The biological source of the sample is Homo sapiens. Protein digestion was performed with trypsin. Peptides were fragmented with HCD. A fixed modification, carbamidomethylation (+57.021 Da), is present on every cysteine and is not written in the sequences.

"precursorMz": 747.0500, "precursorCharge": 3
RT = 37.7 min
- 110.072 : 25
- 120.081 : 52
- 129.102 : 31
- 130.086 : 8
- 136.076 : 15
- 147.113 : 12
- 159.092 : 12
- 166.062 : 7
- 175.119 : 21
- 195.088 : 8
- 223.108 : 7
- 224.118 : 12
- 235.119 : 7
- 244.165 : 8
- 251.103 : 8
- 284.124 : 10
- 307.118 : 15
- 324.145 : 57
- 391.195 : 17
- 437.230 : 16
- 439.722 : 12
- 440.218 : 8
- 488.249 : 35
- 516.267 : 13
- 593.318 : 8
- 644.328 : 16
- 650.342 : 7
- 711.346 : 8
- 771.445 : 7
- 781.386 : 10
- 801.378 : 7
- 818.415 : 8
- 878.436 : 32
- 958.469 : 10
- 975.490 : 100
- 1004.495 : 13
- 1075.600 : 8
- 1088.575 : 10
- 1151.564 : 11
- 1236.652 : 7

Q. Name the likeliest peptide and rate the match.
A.
#1 WHLGVGPEGAFLPPHQGFHR	99%

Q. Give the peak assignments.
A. {"175.119": "y1", "516.267": "y4", "644.328": "y5", "781.386": "y6", "391.195": "y6 2+", "878.436": "y7", "439.722": "y7 2+", "975.490": "y8", "488.249": "y8 2+", "1088.575": "y9", "324.145": "b2", "437.230": "b3", "593.318": "b5", "650.342": "b6", "1004.495": "b10", "1151.564": "b11", "958.469": "y8-NH3", "235.119": "int. PH", "284.124": "int. GPE", "110.072": "H immonium", "120.081": "F immonium", "159.092": "W immonium"}

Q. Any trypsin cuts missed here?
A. None present.

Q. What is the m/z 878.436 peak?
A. The annotation at m/z 878.436 is y7, which stands for the last 7 residues (PHQGFHR), charge 1+.

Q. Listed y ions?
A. y1, y4, y5, y6, y7, y8 and y9.